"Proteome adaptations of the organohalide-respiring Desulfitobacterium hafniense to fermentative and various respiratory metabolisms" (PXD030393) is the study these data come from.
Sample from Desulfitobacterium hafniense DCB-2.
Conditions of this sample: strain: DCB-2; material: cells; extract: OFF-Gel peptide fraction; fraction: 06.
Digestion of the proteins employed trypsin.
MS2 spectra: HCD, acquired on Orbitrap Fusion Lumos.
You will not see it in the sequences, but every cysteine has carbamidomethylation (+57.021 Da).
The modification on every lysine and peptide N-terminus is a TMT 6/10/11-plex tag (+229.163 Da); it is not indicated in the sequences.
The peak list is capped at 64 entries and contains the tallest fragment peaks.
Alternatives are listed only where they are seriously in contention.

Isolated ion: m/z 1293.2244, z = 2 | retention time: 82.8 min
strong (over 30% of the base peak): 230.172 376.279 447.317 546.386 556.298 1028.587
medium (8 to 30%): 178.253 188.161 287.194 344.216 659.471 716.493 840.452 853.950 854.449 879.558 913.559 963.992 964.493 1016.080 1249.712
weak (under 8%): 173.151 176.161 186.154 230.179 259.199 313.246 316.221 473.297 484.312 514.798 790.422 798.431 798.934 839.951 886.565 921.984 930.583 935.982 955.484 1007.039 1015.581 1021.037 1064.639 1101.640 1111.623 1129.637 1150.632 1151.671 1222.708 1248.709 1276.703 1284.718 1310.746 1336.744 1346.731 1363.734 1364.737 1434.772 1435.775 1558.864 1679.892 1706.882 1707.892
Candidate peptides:
* GGPDKDTFSASGQYGLVAK	0.99
Modifications: only the fixed ones
Molecular formula: C107[13C]12H188N25[15N]3O35
Precursor mass error: +9.2 ppm
Matched intensity: 75%
From protein: Major membrane immunogen, membrane-anchored lipoprotein (Dhaf_1503, B8FP30)
Position in protein: 84-102
Neutral mass: 2584.434 Da
Order not shown by the fragments: P3-D4, G12-Q13
Fragment assignments:
376.28	y1
447.32	y2
546.39	y3
659.47	y4
716.49	y5
879.56	y6
1064.64	y8
1151.67	y9
1222.71	y10
1015.58	y15^2
287.19	b1
344.22	b2
556.30	b4
913.56	b5
1028.59	b6
1129.64	b7
1276.70	b8
1363.73	b9
1434.77	b10
1706.88	b13
853.95	b13^2
963.99	b15^2
1111.62	b7-H2O
955.48	b15-NH3^2
259.20	a1
316.22	a2
1101.64	a7
1248.71	a8
1284.72	precursor-NH3^2
473.30	DK internal
230.17	cleaved tag
854.45	b13^2+i
1016.08	y15^2+i
1249.71	a8+i
1364.74	b9+i
1435.78	b10+i
1707.89	b13+i